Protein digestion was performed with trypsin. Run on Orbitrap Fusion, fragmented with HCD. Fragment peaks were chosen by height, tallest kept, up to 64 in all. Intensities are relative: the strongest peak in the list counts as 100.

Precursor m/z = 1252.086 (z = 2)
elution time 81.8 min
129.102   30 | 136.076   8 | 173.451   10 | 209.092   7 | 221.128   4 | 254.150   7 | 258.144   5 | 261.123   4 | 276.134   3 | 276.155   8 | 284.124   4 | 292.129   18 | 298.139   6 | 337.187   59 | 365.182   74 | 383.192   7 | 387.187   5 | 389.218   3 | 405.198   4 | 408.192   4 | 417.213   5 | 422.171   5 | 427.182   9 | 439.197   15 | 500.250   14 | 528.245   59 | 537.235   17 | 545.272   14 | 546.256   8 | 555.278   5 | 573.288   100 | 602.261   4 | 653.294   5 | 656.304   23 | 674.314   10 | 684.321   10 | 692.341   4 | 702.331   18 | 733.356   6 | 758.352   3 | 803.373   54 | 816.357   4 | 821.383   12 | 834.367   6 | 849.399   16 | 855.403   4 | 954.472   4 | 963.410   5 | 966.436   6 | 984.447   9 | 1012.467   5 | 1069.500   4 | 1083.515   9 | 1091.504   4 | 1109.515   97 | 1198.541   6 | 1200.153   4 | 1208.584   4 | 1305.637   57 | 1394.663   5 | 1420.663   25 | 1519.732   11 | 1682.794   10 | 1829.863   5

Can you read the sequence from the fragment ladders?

The precursor is at m/z 1252.086, its charge is 2+, and its neutral mass is 2502.157 Da.

The y ions, taken from the C-terminus, build up from water plus a proton (19.018):
y2 276.155: +257.137 = a gap consistent with E + K, or R + T
y3 405.198: +129.043 = E
y5 573.288: +168.090 = a gap consistent with A + P
y6 702.331: +129.043 = E
y7 849.399: +147.068 = F
y8 1012.467: +163.068 = Y
y9 1109.515: +97.048 = P
y10 1208.584: +99.069 = V
y11 1305.637: +97.053 = P
y12 1420.663: +115.026 = D
y13 1519.732: +99.069 = V
y14 1682.794: +163.062 = Y
y15 1829.863: +147.069 = F
Gap between the last y ion and the whole peptide (MH+): 673.30 = a stretch of undetermined residues

Here is the b series, read from the N-terminus and starting from a proton (1.007):
b(n) 284.124: +283.117 = a gap consistent with P + W
b(n) 383.192: +99.068 = V
b(n) 546.256: +163.064 = Y
b(n) 674.314: +128.058 = Q
b(n) 821.383: +147.069 = F
b(n) 984.447: +163.064 = Y
b(n) 1083.515: +99.068 = V
b(n) 1198.541: +115.026 = D
b(n) 1394.663: +196.122 = a gap consistent with P + V

So far the sequence reads (283.117 Da)VYQFYVDPVPYFE(168.090 Da)E(257.137 Da), with masses in place of the unread parts.

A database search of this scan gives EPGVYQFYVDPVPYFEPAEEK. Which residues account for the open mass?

283.117 = EPG (calculated 283.117)
168.090 = PA (calculated 168.090)
257.137 = EK (calculated 257.138)
Its calculated mass is 2502.163 Da, and the precursor gives 2502.157.

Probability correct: 0.99
Peaks accounted for:
mz,ion
129.102,y1-H2O
136.076,imm(Y)
209.092,b2-H2O
254.150,PGV internal
258.144,y2-H2O
261.123,PY internal
276.134,QF internal
276.155,y2
284.124,b3
292.129,YQ internal
298.139,EPA internal
365.182,b4-H2O
383.192,b4
387.187,y3-H2O
405.198,y3
408.192,PYF internal
417.213,PGVY internal
427.182,EPAE internal
439.197,YQF internal
528.245,b5-H2O
537.235,PYFE internal
545.272,PGVYQ internal
546.256,b5
555.278,y5-H2O
573.288,y5
602.261,YQFY internal
656.304,b6-H2O
674.314,b6
684.321,y6-H2O
692.341,PGVYQF internal
702.331,y6
733.356,PVPYFE internal
803.373,b7-H2O
821.383,b7
849.399,y7
966.436,b8-H2O
984.447,b8
1012.467,y8
1083.515,b9
1091.504,y9-H2O
1109.515,y9
1198.541,b10
1208.584,y10
1305.637,y11
1394.663,b12
1420.663,y12
1519.732,y13
1682.794,y14
1829.863,y15